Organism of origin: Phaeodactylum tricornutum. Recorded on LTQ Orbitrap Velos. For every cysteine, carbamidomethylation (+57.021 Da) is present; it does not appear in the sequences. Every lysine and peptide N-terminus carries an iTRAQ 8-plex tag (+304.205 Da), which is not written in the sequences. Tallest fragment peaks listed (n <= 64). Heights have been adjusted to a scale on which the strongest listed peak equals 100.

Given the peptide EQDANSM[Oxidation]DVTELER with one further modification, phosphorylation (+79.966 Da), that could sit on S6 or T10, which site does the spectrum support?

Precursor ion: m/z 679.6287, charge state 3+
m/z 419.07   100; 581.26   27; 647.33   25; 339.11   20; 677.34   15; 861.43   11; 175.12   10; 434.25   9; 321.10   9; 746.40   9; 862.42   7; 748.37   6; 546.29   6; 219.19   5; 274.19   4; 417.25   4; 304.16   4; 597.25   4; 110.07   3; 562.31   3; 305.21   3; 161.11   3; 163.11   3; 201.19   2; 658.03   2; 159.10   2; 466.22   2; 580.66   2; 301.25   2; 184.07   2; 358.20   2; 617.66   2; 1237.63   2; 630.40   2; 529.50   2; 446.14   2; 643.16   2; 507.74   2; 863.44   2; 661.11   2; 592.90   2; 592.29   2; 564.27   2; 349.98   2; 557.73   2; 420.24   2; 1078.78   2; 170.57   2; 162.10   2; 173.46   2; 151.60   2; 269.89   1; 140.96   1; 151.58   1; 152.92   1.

Site assignment: S6 (EQDANS[Phospho]M[Oxidation]DVTELER). A fit to y_5 at 647.33, y_6 at 746.40 and y_7 at 861.43 is obtained with S6 and not with T10.

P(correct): 99%
Peak labels:
175.12 y_1
304.16 y_2
417.25 y_3
546.29 y_4
647.33 y_5
746.40 y_6
861.43 y_7
434.25 b_1
562.31 b_2
677.34 b_3
748.37 b_4
862.42 b_5
305.21 cleaved tag
863.44 b_5 13C